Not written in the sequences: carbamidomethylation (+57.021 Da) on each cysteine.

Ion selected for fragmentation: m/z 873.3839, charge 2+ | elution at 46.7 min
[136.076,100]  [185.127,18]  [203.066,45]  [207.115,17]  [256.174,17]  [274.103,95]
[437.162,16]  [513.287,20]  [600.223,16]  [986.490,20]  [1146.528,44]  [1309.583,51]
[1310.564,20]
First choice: SDAYYCTGDVTAWTK(+8.01) (almost certain)
Elemental formula: C70[13C]6H108N16[15N]2O27S | Calculated monoisotopic mass: 1744.7494 Da | Bonds covered: 7 of 14 | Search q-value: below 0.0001 | Protein match: Poly [ADP-ribose] polymerase 1 (PARP1, P09874) | Protein positions: 306-320 | Precursor neutral mass: 1744.753 Da | Order not shown by the fragments: S1-D2, T7-T11, A12-W13, T14-K15
Ion assignments:
mz,ion
136.076,imm Y
203.066,b2
256.174,y2
274.103,b3
437.162,b4
513.287,y4
600.223,b5
986.490,y9
1146.528,y10
1309.583,y11

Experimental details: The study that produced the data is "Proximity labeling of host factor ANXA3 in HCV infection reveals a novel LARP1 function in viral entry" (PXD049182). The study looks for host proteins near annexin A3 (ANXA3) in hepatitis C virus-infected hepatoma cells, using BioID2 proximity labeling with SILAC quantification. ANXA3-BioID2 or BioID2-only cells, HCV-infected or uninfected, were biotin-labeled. Recorded for this sample: organism: Homo sapiens; hepatitis C virus; strain: Huh7.5; material: cell lysate streptavidin pull-down; extract: biotinylated proteins, streptavidin enrichment, in-gel trypsin digest. Protease for the digest: trypsin. Tandem mass spectra were obtained on Q Exactive by means of HCD fragmentation.